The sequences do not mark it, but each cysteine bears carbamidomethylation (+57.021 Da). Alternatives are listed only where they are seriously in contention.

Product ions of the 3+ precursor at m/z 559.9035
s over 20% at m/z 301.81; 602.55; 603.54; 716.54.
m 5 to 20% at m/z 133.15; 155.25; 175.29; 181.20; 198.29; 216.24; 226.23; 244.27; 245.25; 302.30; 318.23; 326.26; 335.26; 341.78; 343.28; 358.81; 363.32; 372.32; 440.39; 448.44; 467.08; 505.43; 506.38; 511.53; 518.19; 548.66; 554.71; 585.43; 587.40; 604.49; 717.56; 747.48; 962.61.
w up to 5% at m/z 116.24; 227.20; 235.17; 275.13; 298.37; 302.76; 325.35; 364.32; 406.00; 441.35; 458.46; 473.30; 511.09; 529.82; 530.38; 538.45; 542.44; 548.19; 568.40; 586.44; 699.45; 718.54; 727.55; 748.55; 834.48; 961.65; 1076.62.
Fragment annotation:
mz,ion
602.55,y(5)
301.81,y(5)++
603.54,y(5) isotope
716.54,y(6)
505.43,y(4)
717.56,y(6) isotope
226.23,b(2)-H2O
448.44,y(3)
175.29,y(1)
335.26,y(2)
216.24,a(2)
440.39,b(4)-H2O
587.40,b(5)
244.27,b(2)
962.61,b(8)
585.43,y(5)-NH3
747.48,b(6)
343.28,b(3)
358.81,y(6)++
506.38,y(4) isotope
326.26,b(3)-NH3
325.35,b(3)-H2O
699.45,y(6)-NH3
834.48,b(7)
748.55,b(6) isotope
1076.62,b(9)
Matches:
1. QDVN[+0.9840]ECSQNPGLCR (leaning, 80%)
2. QDVNECSQ[+0.9840]NPGLCR (doubtful, 10%)
3. QDVNECSQN[+0.9840]PGLCR (doubtful, 5%)
Neutral mass: 1676.689 Da

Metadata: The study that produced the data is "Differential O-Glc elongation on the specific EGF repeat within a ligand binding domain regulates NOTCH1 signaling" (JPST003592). Species listed for the study: Homo sapiens and Mus musculus. Purified NOTCH extracellular EGF-repeat protein digested with protease (likely trypsin); glycopeptides analysed by nano-LC-MS/MS on an Orbitrap Fusion. Enzymatic digestion was performed using trypsin. Data were collected with HCD fragmentation on Orbitrap Fusion. Fragment tolerance: 0.5 m/z.